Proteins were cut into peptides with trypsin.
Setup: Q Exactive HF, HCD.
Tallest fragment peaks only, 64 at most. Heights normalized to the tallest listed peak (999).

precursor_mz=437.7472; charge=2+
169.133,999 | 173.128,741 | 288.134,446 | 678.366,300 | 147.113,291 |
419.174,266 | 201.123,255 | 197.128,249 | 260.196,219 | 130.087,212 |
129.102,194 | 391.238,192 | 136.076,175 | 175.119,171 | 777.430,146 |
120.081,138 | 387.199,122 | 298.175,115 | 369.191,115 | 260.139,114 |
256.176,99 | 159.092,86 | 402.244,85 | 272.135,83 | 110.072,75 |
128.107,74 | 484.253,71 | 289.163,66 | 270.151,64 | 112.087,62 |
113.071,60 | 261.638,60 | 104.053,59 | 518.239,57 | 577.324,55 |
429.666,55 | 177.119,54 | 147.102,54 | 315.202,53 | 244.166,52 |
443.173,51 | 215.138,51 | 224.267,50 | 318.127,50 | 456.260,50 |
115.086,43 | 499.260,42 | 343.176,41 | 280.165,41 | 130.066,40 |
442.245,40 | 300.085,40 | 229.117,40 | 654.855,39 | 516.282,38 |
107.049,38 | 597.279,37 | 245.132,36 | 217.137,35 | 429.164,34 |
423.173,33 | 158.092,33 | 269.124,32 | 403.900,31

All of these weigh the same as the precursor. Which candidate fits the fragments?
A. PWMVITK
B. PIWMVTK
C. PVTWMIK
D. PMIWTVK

Best fit: C
Tally of matched b and y ions: 2 for A, 2 for B, 10 for C and 2 for D.

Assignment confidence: 99%
Fragment matches:
104.053  Imm-M
129.102  y1-H2O
130.087  y1-NH3
147.113  y1
159.092  Imm-W
169.133  a2
173.128  int. VT-CO
197.128  b2
201.123  int. VT
217.137  int. MI-CO
245.132  int. MI
260.139  int. TW-CO
260.196  y2
280.165  b3-H2O
288.134  int. TW
289.163  y4 2+
298.175  b3
318.127  int. WM
369.191  int. VTW-H2O
387.199  int. VTW
391.238  y3
419.174  int. TWM
456.260  a4
484.253  b4
518.239  int. VTWM
577.324  y4
597.279  b5-H2O
678.366  y5
777.430  y6